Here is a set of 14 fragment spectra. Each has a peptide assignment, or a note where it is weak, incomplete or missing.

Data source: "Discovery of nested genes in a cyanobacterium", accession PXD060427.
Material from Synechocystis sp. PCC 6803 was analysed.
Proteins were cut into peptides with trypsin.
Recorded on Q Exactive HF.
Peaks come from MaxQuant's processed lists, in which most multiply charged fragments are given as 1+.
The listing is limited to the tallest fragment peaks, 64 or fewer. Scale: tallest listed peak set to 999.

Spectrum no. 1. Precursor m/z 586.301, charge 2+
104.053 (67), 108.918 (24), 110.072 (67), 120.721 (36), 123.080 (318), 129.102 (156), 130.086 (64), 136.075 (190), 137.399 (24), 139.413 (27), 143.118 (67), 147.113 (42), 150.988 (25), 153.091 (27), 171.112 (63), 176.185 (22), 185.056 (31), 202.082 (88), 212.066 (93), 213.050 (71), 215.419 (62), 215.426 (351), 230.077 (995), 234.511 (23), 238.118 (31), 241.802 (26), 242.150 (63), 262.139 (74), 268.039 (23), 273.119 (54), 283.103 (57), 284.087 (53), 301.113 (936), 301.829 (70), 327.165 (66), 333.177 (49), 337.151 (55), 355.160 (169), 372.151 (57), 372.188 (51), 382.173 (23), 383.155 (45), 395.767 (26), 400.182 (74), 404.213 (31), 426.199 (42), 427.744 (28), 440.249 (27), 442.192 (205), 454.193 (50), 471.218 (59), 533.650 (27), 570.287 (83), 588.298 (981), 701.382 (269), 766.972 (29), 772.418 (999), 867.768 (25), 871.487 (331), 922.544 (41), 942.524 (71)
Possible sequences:
- DNAGNLTPLEK | 30%
- DNAGLNTPLEK | 20%
- none of these | 50%
Peak annotations, taking the likeliest candidate: y1-H2O 129.102, y1-NH3 130.086, y1 147.113, a2 202.082, b2-H2O 212.066, b2-NH3 213.050, b2 230.077, a3 273.119, b3-H2O 283.103, b3-NH3 284.087, b3 301.113, y8 871.487, y9 942.524

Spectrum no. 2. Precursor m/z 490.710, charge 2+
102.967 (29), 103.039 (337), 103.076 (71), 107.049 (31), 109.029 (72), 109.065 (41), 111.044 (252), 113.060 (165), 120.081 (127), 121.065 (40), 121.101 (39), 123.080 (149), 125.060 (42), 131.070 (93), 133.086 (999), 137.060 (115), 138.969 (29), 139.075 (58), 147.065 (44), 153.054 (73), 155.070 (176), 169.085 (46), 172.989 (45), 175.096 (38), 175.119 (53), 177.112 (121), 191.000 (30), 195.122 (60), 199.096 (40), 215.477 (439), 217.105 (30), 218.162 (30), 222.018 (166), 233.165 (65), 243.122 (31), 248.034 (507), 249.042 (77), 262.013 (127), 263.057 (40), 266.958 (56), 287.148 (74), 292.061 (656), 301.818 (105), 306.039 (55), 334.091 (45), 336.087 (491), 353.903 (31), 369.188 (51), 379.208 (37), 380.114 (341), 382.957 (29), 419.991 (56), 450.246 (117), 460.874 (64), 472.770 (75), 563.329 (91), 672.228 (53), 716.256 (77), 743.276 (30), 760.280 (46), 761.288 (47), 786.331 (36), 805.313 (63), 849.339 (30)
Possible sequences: no confident match

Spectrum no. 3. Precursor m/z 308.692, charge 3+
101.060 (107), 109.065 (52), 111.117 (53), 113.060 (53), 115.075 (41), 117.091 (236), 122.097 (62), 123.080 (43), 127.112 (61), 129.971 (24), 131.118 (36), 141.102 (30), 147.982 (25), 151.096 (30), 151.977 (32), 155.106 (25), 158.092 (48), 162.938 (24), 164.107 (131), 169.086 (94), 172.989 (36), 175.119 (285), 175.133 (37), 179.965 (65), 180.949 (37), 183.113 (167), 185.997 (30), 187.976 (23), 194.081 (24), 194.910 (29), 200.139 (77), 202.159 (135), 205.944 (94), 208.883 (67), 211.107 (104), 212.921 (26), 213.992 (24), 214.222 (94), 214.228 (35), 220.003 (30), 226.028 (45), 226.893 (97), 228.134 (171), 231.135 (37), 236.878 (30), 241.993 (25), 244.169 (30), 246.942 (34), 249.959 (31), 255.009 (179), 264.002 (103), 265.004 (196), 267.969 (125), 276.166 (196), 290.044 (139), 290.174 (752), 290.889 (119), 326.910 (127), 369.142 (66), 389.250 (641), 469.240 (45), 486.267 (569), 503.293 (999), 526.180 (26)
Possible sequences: not identified

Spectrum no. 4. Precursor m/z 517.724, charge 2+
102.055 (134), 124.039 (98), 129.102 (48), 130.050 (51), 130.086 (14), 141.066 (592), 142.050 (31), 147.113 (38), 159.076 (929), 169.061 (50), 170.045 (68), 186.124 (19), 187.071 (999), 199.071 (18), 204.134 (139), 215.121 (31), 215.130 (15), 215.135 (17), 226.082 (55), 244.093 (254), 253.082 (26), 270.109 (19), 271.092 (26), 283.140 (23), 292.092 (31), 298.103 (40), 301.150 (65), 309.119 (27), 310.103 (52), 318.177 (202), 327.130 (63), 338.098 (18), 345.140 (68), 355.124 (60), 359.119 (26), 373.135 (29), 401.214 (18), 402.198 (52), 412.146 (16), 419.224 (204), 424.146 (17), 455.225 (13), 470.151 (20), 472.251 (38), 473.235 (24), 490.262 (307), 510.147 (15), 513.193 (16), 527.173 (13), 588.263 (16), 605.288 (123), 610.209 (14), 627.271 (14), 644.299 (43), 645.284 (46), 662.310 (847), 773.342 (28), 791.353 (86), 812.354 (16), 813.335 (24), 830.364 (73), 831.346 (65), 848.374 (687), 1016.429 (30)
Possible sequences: no peptide assigned

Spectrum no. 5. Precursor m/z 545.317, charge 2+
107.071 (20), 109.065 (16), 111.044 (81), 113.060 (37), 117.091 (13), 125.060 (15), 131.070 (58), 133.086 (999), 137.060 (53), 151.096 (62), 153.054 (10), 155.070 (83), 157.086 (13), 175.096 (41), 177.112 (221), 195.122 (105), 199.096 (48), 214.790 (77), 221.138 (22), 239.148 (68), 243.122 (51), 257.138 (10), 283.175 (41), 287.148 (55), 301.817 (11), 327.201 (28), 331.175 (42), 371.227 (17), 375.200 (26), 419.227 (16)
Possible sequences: no confident match

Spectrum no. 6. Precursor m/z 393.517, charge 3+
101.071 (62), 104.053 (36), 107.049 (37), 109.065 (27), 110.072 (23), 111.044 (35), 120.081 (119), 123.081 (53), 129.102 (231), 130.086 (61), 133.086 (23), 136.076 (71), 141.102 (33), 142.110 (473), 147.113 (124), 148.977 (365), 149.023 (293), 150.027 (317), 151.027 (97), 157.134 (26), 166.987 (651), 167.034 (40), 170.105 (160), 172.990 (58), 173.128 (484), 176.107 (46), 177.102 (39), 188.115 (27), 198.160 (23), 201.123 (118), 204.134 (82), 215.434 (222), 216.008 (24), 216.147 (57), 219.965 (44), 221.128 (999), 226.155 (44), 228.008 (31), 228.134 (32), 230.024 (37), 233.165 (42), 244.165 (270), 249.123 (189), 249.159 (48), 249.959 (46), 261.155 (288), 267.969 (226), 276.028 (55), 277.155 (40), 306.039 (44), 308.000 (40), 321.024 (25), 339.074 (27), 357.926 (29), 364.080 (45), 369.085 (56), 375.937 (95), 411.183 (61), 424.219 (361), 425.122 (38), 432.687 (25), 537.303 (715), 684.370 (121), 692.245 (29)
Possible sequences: none found

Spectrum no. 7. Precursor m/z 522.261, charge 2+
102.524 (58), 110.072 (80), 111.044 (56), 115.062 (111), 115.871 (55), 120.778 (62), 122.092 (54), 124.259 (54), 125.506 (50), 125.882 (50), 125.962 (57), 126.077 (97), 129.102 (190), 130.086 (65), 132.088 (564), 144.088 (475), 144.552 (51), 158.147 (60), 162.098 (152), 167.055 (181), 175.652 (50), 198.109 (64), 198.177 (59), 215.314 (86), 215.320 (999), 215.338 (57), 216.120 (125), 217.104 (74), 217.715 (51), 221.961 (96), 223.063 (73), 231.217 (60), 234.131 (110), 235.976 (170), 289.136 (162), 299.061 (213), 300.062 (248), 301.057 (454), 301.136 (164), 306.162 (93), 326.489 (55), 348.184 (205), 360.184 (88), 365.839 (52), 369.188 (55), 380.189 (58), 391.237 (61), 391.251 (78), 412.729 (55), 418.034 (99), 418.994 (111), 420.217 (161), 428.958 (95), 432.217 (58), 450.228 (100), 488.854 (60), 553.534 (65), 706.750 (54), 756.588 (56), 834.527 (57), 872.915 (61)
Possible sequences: not identified

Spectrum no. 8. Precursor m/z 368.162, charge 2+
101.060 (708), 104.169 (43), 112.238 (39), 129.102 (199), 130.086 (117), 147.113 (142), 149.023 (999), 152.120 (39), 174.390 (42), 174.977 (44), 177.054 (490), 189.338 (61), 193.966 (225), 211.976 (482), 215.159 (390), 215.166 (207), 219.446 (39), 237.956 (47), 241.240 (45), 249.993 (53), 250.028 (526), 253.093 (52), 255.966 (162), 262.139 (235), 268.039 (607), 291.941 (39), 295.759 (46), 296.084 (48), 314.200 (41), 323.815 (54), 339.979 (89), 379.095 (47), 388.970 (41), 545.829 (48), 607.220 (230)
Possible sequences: no peptide assigned

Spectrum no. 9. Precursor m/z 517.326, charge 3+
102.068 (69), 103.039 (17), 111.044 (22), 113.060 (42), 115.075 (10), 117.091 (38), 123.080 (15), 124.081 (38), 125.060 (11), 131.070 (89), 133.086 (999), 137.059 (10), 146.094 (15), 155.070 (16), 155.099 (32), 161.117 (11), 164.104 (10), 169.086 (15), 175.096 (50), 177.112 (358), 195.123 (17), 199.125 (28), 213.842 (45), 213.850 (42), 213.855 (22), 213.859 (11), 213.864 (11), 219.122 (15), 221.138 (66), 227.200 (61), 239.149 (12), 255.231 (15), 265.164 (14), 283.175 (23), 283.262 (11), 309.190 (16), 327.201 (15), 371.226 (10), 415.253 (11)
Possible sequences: unknown

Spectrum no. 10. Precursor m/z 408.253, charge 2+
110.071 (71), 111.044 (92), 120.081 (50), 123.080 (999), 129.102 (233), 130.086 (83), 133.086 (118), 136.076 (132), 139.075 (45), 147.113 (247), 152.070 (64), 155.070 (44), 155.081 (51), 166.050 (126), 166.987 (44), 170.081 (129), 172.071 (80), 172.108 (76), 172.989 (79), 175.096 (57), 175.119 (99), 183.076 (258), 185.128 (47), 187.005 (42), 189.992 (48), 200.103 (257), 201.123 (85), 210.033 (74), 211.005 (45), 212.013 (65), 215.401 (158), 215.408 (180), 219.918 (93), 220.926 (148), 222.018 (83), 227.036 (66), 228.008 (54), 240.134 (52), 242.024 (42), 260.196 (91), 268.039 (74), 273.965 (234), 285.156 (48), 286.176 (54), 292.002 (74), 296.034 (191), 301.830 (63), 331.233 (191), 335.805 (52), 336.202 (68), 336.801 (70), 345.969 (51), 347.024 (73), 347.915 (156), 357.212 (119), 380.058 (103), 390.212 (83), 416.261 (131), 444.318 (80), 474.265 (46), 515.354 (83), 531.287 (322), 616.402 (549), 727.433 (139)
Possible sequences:
- AQTALALK | 98%
Modified residues: none | Calculated mass: 814.4913 Da | Residues the ladder does not order: A1-Q2
Peak annotations: y1-H2O 129.102, y1-NH3 130.086, y1 147.113, a2 172.108, b2-NH3 183.076, b2 200.103, y2 260.196, int(TAL) 286.176, y3 331.233, int(TALA) 357.212, y4 444.318, y5 515.354, y6 616.402, y7-NH3 727.433

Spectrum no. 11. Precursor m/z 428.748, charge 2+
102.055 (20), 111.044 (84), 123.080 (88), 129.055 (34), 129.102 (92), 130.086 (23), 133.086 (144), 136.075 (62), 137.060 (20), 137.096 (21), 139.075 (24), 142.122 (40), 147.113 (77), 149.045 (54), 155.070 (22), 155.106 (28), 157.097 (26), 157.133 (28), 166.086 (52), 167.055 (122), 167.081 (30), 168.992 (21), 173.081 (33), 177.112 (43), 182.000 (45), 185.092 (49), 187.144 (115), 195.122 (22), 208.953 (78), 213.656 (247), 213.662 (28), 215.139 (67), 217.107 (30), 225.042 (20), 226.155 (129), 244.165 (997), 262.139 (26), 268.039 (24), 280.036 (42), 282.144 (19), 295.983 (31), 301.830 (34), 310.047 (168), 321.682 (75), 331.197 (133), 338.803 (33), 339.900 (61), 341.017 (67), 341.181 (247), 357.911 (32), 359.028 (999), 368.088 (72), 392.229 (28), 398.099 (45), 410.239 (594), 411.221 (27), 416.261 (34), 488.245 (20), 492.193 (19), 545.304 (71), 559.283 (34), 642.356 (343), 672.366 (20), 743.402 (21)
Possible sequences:
- ITPEQLR | 55%
- none of these | 45%
Peak annotations: E immonium 102.055, a2 187.144, b2 215.139, y5++ 321.682, y3 416.261, y4 545.304, y5 642.356, y6 743.402

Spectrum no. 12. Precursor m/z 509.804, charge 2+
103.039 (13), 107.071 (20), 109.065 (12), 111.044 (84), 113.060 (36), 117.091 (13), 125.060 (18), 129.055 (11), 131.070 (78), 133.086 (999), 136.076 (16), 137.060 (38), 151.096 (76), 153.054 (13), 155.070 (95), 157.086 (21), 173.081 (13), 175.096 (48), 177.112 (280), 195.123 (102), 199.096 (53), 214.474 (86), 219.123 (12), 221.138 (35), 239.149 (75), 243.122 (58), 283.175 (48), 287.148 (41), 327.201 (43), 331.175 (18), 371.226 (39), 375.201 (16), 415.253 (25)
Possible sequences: none found

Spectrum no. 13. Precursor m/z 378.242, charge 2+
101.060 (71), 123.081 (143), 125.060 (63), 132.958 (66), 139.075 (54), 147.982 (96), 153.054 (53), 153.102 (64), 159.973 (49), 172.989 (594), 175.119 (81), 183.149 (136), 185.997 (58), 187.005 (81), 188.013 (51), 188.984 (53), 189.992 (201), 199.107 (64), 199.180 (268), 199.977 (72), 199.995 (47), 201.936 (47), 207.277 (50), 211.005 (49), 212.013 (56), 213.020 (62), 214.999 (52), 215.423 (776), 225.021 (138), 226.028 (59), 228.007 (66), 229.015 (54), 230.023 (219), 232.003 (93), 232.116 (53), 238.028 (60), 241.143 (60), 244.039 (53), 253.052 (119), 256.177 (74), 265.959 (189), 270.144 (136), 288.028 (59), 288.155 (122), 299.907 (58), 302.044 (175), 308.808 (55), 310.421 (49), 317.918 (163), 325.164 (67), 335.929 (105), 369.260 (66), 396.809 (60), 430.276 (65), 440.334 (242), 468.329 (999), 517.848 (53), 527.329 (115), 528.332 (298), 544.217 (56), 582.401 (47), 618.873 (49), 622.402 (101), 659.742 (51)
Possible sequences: not identified

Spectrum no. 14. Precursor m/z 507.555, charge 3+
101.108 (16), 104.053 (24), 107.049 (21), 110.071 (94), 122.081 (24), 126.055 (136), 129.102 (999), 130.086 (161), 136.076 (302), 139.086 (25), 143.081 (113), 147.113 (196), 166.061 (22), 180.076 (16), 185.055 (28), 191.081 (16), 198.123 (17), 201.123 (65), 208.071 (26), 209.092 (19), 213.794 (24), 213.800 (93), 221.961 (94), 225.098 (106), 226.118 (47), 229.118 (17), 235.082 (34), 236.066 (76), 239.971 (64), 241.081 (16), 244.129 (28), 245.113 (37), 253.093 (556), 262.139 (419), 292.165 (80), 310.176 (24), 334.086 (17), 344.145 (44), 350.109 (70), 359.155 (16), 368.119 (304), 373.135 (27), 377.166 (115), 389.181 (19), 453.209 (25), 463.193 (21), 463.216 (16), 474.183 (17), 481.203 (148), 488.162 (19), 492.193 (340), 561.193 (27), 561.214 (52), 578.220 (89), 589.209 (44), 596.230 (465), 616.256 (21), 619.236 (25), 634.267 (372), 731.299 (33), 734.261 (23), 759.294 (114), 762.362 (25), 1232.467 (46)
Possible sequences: none found